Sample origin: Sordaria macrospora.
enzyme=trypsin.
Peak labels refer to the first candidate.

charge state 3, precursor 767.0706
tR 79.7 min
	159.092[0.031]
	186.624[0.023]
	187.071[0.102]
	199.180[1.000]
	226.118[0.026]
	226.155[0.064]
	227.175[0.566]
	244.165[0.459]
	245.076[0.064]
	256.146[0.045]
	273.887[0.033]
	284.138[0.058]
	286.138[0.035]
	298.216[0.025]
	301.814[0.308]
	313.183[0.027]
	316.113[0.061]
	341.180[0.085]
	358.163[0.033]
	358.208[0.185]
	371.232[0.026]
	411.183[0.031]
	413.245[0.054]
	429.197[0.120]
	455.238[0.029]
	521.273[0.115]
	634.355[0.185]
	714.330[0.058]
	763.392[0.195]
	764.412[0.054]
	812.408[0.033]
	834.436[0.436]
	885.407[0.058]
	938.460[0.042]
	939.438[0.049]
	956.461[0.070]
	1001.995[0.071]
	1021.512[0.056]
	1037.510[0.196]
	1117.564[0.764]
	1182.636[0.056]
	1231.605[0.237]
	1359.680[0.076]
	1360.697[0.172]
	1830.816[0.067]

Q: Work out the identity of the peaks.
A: 244.165 = y2; 358.208 = y3; 521.273 = y4; 634.355 = y5; 763.392 = y6; 834.436 = y7; 1117.564 = y9; 1231.605 = y10; 227.175 = b2; 298.216 = b3; 413.245 = b4; 1182.636 = b11; 226.155 = y2-H2O; 341.180 = y3-NH3; 199.180 = a2; 187.071 = internal AD; 245.076 = internal DE; 256.146 = internal PW-CO; 284.138 = internal PW; 286.138 = internal IDG; 316.113 = internal ADE; 358.163 = internal DEI; 429.197 = internal LADE; 159.092 = Imm-W

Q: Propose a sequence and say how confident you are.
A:
1. LLADEIDGIKNPWAELYNPK - near certain

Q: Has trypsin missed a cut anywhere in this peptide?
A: Total missed: 1 (after K10).

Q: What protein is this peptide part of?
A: Rieske domain-containing protein (SMACR_07575, A0A8S8ZZE5), residues 495 to 514.

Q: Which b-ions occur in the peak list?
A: b2, b3, b4 and b11.

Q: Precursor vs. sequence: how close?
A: A theoretical m/z of 767.0705 puts the error at +0.2 ppm.